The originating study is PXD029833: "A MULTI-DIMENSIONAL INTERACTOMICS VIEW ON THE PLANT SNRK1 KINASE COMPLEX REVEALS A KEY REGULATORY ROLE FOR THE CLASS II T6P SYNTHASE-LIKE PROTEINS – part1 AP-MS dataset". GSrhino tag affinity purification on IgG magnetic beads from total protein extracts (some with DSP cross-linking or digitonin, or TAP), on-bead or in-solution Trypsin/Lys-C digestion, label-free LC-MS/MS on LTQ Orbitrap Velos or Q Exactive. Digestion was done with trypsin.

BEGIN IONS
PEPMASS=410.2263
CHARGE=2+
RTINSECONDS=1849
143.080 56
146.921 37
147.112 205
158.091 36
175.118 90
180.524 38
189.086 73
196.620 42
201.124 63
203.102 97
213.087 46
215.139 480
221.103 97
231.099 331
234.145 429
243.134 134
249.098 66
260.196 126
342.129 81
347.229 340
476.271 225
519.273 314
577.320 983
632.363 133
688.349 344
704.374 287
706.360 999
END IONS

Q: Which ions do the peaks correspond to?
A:
- y1, 147.112
- int(LS), 201.124
- int(ET-CO), 203.102
- int(ET-H2O), 213.087
- a2, 215.139
- int(ET), 231.099
- y2, 234.145
- b2, 243.134
- y3, 347.229
- y4, 476.271
- y5, 577.320
- y6-H2O, 688.349
- y6, 706.360

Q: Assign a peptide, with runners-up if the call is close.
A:
1. IETELSK (prob. 98%)